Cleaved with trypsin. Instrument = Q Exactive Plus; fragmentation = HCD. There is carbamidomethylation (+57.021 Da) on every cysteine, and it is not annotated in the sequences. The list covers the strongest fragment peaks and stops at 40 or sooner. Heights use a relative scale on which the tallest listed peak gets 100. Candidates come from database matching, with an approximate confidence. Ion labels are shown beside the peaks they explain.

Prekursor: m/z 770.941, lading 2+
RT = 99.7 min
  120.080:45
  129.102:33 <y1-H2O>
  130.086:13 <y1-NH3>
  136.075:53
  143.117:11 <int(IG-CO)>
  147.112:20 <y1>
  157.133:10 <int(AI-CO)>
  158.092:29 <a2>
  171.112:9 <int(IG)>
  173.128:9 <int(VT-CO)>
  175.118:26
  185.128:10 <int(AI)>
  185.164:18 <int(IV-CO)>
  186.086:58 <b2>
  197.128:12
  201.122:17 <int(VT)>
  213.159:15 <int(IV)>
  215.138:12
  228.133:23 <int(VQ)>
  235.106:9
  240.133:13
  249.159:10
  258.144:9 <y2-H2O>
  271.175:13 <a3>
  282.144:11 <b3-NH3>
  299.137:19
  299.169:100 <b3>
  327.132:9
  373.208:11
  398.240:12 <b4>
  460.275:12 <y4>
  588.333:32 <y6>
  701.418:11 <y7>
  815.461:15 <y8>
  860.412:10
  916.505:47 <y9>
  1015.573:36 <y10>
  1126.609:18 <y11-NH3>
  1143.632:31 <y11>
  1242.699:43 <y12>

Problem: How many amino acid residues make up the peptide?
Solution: Residues: 15.

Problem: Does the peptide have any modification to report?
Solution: No, none.

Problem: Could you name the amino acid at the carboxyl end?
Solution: Residue: lysine (K).

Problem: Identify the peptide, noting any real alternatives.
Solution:
* NAIVQVTNIGAALEK (99%)

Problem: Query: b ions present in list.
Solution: b2, b3 and b4.